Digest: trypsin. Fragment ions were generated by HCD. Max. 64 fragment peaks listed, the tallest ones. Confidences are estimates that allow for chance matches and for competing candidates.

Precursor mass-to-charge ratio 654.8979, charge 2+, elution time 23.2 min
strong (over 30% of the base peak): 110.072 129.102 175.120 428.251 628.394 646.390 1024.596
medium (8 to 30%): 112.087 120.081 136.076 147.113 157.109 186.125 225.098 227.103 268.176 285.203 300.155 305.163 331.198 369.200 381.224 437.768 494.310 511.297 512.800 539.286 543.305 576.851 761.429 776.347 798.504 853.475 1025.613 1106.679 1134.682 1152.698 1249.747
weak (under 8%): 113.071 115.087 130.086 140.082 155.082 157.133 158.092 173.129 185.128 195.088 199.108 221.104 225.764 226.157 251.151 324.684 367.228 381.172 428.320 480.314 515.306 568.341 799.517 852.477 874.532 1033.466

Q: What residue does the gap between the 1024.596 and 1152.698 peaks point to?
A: The interval measures 128.102 and matches lysine (K), residue mass 128.095.

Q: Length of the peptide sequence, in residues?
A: It contains 10 residues.

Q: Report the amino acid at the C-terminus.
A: It is arginine (R).

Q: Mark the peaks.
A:
175.120	y1 +R
798.504	y6
1024.596	y8 +PE
512.800	y8²⁺
1152.698	y9 +K
576.851	y9²⁺
285.203	b2 +RK
511.297	b4 +PE
324.684	b5²⁺ +H
761.429	b6 +I
381.224	b6²⁺
874.532	b7 +I
437.768	b7²⁺
494.310	b8²⁺ +I
1134.682	b9 +F
157.109	y1-H2O
158.092	y1-NH3
305.163	y2-NH3
568.341	y9-NH3²⁺
268.176	b2-NH3
1106.679	a9
646.390	p-NH3²⁺
199.108	internal PE-CO
226.157	internal KP
227.103	internal PE
251.151	internal HI
110.072	imm(H)
112.087	imm(R-NH3)
120.081	imm(F)

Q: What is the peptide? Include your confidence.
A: RKPEHIIIFR (prob. 99%)